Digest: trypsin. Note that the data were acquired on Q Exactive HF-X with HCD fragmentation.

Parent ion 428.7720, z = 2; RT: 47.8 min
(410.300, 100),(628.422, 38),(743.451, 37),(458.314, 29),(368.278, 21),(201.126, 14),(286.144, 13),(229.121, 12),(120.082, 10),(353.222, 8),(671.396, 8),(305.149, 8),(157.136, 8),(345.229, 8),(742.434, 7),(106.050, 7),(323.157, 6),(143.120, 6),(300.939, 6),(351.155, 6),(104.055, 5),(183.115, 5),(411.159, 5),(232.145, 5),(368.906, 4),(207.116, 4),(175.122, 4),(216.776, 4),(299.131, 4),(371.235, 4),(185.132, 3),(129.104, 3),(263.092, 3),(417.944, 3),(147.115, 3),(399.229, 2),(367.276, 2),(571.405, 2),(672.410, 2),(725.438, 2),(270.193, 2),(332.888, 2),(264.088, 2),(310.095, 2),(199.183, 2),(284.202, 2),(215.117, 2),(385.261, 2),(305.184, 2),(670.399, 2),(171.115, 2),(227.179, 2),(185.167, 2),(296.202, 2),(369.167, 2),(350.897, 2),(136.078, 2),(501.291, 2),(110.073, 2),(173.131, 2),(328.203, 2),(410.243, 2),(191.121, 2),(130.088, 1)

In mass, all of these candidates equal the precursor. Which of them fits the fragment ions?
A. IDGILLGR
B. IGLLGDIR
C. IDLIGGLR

IDGILLGR, labeled A. Per candidate, the matched b and y ions number 9 for A, 4 for B and 5 for C.

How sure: 0.99
Peak annotations: y1 = 175.12 | a2 = 201.13 | y2-NH3 = 215.12 | b2 = 229.12 | y2 = 232.15 | int. GIL = 284.20 | b3 = 286.14 | y3-NH3 = 328.20 | y3 = 345.23 | a4 = 371.24 | b4 = 399.23 | y4 = 458.31 | y5 = 571.41 | y6 = 628.42 | y7-H2O = 725.44 | y7 = 743.45